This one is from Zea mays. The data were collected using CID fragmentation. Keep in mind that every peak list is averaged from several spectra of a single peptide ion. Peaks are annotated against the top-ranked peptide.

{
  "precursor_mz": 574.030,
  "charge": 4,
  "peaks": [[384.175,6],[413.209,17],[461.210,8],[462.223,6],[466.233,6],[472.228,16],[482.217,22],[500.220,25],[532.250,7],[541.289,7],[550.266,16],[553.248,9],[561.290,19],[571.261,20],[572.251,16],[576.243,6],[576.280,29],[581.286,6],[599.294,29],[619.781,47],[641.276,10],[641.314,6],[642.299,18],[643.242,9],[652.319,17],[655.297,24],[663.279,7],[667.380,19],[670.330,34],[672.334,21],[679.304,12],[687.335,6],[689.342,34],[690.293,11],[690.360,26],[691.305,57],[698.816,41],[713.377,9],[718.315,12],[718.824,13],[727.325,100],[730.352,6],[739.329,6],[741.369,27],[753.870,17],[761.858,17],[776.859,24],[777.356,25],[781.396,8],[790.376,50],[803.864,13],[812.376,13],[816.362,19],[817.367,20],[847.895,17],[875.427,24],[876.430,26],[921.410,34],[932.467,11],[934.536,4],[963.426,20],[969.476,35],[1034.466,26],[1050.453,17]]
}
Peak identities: y3 +HEK 413.21, y4 +H 550.27, y5 +E 679.30, y6 +H 816.36, y7 +F 963.43, y7 2+ 482.22, y8 +A 1034.47, y10 2+ +GF 619.78, y11 2+ +A 655.30, y12 2+ +S 698.82, y13 2+ +G 727.33, y14 2+ +V 776.86, y15 2+ +A 812.38, y16 2+ +A 847.90, b6 599.29, b7 +A 670.33, b8 +A 741.37, y4-H2O 532.25, y12-NH3 2+ 690.29, y13-H2O 2+ 718.32, y15-NH3 2+ 803.86, b6-H2O 581.29, b7-H2O 652.32, a8 713.38, y13-H2O 2+ isotope 718.82, y14 2+ isotope 777.36, y6 isotope 817.37
Top candidate: EEVAAVAAVGSAGFAFHEHHEK, 99%
Modified residues: none | Monoisotopic mass: 2292.0923 Da | Intensity explained: 49% | Stretches of unproven order: E1-V6, G13-F14, H20-K22